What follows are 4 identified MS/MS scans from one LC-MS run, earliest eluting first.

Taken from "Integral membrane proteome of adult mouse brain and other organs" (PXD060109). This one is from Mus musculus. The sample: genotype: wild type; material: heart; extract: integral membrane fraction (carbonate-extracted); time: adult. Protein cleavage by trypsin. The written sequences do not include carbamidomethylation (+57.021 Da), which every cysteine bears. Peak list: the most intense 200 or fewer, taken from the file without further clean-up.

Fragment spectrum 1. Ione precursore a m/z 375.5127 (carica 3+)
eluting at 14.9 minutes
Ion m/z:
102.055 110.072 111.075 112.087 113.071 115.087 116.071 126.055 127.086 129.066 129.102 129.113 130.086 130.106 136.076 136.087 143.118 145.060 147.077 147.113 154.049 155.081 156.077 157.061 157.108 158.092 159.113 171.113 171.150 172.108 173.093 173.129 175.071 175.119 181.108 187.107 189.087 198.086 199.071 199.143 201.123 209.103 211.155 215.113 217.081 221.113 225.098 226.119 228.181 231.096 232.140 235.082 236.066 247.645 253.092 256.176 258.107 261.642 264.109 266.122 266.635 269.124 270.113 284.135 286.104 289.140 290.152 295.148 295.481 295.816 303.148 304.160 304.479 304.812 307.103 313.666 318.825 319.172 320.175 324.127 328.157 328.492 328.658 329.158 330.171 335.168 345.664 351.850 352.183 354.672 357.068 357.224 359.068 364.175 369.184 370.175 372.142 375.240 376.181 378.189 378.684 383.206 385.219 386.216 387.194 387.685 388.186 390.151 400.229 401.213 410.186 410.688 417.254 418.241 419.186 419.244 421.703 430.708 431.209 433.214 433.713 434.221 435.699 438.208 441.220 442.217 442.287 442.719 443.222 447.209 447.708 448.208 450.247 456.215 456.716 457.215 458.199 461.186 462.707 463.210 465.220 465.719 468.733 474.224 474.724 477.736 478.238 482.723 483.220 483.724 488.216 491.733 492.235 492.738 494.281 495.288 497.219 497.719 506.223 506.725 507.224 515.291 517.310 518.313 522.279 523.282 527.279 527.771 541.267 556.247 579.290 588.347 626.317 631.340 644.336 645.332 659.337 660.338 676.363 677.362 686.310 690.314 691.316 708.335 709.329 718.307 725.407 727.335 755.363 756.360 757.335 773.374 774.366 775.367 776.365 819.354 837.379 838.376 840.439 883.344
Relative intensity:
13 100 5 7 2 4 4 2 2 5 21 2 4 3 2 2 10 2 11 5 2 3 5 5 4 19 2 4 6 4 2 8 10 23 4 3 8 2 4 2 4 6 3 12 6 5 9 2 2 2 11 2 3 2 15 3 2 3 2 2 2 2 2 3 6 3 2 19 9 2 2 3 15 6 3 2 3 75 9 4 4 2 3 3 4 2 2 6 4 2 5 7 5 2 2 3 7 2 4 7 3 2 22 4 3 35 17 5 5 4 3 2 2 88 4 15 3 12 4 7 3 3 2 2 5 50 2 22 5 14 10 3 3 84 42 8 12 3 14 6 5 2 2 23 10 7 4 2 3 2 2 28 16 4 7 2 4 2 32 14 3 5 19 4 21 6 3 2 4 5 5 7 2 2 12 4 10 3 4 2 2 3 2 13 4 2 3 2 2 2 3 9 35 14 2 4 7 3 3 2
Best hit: ISSEEERM(ox)K
Chance of being right: 0.90
Runners-up: none found
Fragment ions: 102.055 = imm E, 112.087 = imm R-17, 129.102 = y1-18, 129.113 = imm R, 130.086 = y1-17, 130.106 = y1-18 isotope, 147.113 = y1, 173.129 = a2, 201.123 = b2, 290.152 = y4^2, 345.664 = y5-18^2, 354.672 = y5^2, 387.194 = y6-64^2, 410.186 = y6-18^2, 410.688 = y6-18^2 isotope, 419.186 = y6^2, 430.708 = y7-64^2, 431.209 = y7-64^2 isotope, 450.247 = y3, 462.707 = y7^2, 463.210 = y7^2 isotope, 474.224 = y8-64^2, 474.724 = y8-64^2 isotope, 497.219 = y8-18^2, 497.719 = y8-18^2 isotope, 506.223 = y8^2, 506.725 = y8^2 isotope, 507.224 = y8^2 2nd isotope, 515.291 = y4-64, 579.290 = y4, 644.336 = y5-64, 690.314 = y5-18, 691.316 = y5-18 isotope, 708.335 = y5, 773.374 = y6-64, 819.354 = y6-18, 837.379 = y6, 838.376 = y6 isotope
Apparently also in the isolation window: RVEHHDHAVVSGR, 4+, precursor 375.45. Ions: 175.119 = y1, 232.140 = y2, 256.176 = b2, 319.172 = y3, 385.219 = b3, 418.241 = y4, 517.310 = y5, 522.279 = b4, 588.347 = y6, 659.337 = b5, 725.407 = y7, 774.366 = b6

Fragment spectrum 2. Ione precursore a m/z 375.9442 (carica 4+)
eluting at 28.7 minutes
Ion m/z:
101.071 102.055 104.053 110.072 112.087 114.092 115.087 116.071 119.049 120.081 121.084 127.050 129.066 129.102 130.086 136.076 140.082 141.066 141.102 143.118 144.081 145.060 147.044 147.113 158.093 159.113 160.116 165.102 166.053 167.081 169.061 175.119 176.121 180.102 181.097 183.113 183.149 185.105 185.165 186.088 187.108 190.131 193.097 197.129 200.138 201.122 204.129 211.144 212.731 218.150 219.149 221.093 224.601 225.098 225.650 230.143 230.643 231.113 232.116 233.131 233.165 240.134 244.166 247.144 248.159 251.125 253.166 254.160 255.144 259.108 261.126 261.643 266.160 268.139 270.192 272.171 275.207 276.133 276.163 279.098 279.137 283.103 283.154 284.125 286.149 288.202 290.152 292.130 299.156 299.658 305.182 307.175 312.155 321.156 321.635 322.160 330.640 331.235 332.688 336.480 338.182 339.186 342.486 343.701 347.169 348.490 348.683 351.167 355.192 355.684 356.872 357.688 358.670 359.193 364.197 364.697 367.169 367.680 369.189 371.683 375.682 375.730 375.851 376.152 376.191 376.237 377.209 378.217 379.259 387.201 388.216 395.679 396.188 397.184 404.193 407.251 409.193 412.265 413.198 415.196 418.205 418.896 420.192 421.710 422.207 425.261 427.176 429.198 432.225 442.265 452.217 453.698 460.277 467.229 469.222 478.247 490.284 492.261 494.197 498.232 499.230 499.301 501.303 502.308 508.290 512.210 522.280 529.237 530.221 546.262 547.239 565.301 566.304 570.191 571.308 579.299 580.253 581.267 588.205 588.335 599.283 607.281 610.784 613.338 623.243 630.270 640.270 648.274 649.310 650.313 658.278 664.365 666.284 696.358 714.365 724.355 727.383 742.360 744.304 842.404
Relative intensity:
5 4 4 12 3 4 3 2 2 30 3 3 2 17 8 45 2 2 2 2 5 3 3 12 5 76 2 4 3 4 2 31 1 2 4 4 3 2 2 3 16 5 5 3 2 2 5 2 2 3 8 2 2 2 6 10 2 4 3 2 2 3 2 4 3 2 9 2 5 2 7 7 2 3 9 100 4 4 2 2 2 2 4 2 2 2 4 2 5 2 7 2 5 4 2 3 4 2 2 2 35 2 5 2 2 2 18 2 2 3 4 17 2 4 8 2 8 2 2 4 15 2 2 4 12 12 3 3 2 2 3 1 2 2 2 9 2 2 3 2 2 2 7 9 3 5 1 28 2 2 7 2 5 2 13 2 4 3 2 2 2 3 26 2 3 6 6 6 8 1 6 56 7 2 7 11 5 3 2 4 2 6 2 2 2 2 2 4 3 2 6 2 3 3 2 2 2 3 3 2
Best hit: VFQGNLDNNSHKK
Chance of being right: 0.90
Runners-up: none found
Fragment ions: 101.071 = imm Q, 110.072 = imm H, 120.081 = imm F, 121.084 = imm F isotope, 129.102 = y1-18, 130.086 = y1-17, 147.113 = y1, 219.149 = a2, 247.144 = b2, 275.207 = y2, 307.175 = y5^2, 355.192 = y6-18^2, 355.684 = y6-17^2, 364.197 = y6^2, 364.697 = y6^2 isotope, 412.265 = y3, 413.198 = y7-17^2, 415.196 = b4-17, 421.710 = y7^2, 422.207 = y7^2 isotope, 432.225 = b4, 452.217 = b12^3, 478.247 = y8^2, 499.301 = y4, 529.237 = b5-17, 546.262 = b5, 613.338 = y5, 727.383 = y6, 842.404 = y7

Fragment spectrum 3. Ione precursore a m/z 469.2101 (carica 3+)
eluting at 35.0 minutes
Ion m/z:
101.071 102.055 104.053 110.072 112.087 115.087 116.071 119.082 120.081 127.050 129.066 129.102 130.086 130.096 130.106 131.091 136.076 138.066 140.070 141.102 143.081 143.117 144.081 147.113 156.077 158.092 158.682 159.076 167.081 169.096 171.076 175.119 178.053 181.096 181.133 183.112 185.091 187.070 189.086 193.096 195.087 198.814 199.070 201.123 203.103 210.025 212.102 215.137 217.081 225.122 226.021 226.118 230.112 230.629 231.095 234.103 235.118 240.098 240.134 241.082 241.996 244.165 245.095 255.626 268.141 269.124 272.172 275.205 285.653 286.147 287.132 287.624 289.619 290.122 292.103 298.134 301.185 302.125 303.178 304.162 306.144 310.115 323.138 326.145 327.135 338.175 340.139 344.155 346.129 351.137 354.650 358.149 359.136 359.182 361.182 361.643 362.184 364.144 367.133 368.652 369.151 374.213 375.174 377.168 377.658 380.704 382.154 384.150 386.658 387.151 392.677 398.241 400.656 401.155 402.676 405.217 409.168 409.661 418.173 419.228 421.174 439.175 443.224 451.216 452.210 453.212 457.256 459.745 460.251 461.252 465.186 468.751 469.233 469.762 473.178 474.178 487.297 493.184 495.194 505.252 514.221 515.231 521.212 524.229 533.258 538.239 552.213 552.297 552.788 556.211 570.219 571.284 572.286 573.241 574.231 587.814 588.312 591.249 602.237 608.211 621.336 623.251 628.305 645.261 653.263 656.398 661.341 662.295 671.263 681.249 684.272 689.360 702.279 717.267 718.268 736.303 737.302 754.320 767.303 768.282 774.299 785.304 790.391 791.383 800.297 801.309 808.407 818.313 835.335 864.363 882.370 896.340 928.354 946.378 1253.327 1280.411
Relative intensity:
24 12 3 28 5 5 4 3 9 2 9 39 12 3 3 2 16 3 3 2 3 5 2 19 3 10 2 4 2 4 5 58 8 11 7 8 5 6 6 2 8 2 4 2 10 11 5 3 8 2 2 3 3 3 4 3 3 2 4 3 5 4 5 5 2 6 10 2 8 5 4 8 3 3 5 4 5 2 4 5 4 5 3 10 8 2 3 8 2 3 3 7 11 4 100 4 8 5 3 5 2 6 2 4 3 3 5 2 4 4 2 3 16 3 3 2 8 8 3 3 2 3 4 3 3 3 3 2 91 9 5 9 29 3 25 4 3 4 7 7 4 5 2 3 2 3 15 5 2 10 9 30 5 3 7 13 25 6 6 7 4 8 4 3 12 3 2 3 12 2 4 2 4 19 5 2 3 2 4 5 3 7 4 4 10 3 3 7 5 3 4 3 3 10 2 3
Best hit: M(ox)PHGYDTQVGER
Chance of being right: 0.99
Runners-up: none found
Fragment ions: 101.071 = imm Q, 102.055 = imm E, 104.053 = imm M, 110.072 = imm H, 112.087 = imm R-17, 136.076 = imm Y, 158.092 = y1-17, 159.076 = internal GE-28, 175.119 = y1, 181.096 = y3^2, 187.070 = internal GE, 189.086 = internal DT-28, 195.087 = internal HG, 199.070 = internal DT-18, 212.102 = internal TQ-18, 217.081 = internal DT, 230.112 = internal TQ, 230.629 = y4^2, 235.118 = internal PH, 245.095 = b2, 285.653 = y5-18^2, 286.147 = y2-18, 287.132 = y2-17, 304.162 = y2, 344.155 = y3-17, 358.149 = internal HGY, 359.136 = b6^2, 361.182 = y3, 362.184 = y3 isotope, 364.144 = b3-18, 382.154 = b3, 400.656 = b7-18^2, 401.155 = b7-18^2 isotope, 409.661 = b7^2, 439.175 = b4, 443.224 = y4-17, 460.251 = y4, 461.252 = y4 isotope, 473.178 = internal HGYD, 474.178 = internal HGYD isotope, 514.221 = b9-18^2, 538.239 = b5-64, 571.284 = y5-17, 572.286 = y5-17 isotope, 588.312 = y5, 602.237 = b5, 653.263 = b6-64, 689.360 = y6, 717.267 = b6, 718.268 = b6 isotope, 754.320 = b7-64, 800.297 = b7-18, 818.313 = b7, 882.370 = b8-64, 928.354 = b8-18, 946.378 = b8

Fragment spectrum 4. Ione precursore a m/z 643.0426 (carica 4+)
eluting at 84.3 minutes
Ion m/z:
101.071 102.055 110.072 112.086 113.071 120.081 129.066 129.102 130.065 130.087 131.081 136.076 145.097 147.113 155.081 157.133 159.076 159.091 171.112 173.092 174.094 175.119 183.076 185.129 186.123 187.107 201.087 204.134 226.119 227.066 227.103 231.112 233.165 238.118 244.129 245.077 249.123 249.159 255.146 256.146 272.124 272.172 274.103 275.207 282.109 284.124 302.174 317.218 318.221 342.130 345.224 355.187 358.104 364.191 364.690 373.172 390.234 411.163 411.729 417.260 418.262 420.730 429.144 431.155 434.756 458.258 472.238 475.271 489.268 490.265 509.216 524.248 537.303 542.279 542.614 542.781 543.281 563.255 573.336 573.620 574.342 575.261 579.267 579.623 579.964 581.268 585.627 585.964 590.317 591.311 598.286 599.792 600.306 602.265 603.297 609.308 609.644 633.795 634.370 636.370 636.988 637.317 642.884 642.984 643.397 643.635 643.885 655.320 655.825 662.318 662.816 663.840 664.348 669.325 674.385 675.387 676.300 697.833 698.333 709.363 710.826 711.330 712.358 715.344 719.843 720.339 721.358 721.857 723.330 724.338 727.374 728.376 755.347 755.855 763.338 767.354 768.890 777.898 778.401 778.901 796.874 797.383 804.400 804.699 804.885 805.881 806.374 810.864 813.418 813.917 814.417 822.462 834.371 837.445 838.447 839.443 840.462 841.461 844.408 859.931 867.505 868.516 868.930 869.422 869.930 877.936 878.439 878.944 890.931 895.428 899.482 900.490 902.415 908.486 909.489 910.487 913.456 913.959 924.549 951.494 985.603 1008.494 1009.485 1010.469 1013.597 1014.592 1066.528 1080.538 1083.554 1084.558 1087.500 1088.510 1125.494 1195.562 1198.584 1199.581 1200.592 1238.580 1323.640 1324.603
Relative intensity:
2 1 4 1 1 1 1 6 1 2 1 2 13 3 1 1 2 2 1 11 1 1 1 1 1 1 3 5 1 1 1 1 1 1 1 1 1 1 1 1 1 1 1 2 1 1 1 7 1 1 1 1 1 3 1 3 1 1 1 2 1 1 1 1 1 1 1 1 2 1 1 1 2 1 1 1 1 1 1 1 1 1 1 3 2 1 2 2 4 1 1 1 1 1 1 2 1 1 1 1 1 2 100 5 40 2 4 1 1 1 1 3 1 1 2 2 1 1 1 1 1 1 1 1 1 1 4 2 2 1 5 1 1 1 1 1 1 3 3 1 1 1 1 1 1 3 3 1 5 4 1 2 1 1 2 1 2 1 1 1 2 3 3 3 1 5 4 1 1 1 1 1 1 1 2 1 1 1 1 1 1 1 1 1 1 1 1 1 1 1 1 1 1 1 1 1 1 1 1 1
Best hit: ASTGPHPDAPEDAGADEEWVFDKK
Chance of being right: 0.99
Runners-up: none found
Fragment ions: 102.055 = imm E, 110.072 = imm H, 120.081 = imm F, 129.102 = y1-18, 130.087 = y1-17, 131.081 = a2, 147.113 = y1, 159.076 = b2, 159.091 = imm W, 187.107 = y3-17^2, 275.207 = y2, 373.172 = b8-18^2, 390.234 = y3, 411.729 = y6^2, 537.303 = y4, 579.267 = y15^3, 598.286 = y9^2, 633.795 = y10^2, 636.370 = y5, 662.318 = y11^2, 662.816 = y11^2 isotope, 697.833 = y12^2, 698.333 = y12^2 isotope, 755.347 = y13^2, 755.855 = y13^2 isotope, 763.338 = b8, 806.374 = a9, 810.864 = y14-18^2, 834.371 = b9, 951.494 = y7, 1080.538 = y8, 1195.562 = y9